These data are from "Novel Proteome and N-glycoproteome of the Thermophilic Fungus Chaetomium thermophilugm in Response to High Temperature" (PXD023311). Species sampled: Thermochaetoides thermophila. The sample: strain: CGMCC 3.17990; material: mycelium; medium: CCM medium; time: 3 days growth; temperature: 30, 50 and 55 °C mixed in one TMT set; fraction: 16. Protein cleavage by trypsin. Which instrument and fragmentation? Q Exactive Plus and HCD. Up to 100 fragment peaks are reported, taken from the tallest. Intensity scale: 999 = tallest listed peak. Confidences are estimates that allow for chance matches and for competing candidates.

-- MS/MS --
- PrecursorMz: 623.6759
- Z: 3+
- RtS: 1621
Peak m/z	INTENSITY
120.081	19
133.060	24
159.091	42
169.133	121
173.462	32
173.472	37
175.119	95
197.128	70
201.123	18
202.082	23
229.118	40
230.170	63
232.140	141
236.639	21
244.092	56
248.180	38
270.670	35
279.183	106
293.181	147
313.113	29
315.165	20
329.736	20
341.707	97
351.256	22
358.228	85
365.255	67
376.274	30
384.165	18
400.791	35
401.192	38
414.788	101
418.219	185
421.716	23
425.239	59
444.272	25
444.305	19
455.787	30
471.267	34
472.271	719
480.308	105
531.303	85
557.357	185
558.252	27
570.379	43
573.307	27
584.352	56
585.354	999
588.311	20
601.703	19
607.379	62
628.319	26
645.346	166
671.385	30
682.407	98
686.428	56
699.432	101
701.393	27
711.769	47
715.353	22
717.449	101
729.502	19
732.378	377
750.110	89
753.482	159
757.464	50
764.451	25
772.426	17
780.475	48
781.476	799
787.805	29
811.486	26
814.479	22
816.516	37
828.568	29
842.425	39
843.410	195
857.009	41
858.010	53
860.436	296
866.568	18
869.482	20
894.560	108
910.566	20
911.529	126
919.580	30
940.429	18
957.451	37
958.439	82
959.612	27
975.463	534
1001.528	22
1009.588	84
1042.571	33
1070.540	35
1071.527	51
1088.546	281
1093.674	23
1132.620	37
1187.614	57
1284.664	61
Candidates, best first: {"(tmt)-QNLPVIDQSNLWGR": 0.99}
Formula: C80[13C]4H134N23[15N]O24
Calculated monoisotopic mass: 1868.0107 Da
Precursor error: -2.6 ppm
Backbone bonds with an ion: 13 of 13
Source protein: Putative woronin body protein (CTHT_0014000, G0S1L2)
Taxon: Chaetomium thermophilum
Order not fixed by the main ion series: none
Fragment matches:
  159.091 imm. W
  169.133 int. PV-CO
  175.119 y1
  197.128 int. PV
  201.123 int. ID-CO
  202.082 int. SN
  229.118 int. ID
  230.170 intact tag
  232.140 y2
  244.092 int. DQ
  315.165 int. SNL
  358.228 b1
  401.192 y3-NH3
  418.219 y3
  421.716 y7-H2O²⁺
  425.239 int. PVID
  444.272 a2
  472.271 b2
  531.303 y4
  557.357 a3
  585.354 b3
  628.319 y5-NH3
  645.346 y5
  682.407 b4
  715.353 y6-NH3
  732.378 y6
  753.482 a5
  764.451 b5-NH3
  781.476 b5
  842.425 y7-H2O
  843.410 y7-NH3
  860.436 y7
  866.568 a6
  894.560 b6
  957.451 y8-H2O
  958.439 y8-NH3
  975.463 y8
  1009.588 b7
  1070.540 y9-H2O
  1071.527 y9-NH3
  1088.546 y9
  1187.614 y10
  1284.664 y11
Another precursor seems to contribute: (tmt)-K(tmt)AAVMPLLDLGQR/3 at m/z 624.05, with y5 588.311, y6 701.393, b3 729.502, y7 814.479, b4 828.568, y8 911.529, b5 959.612, y9 1042.571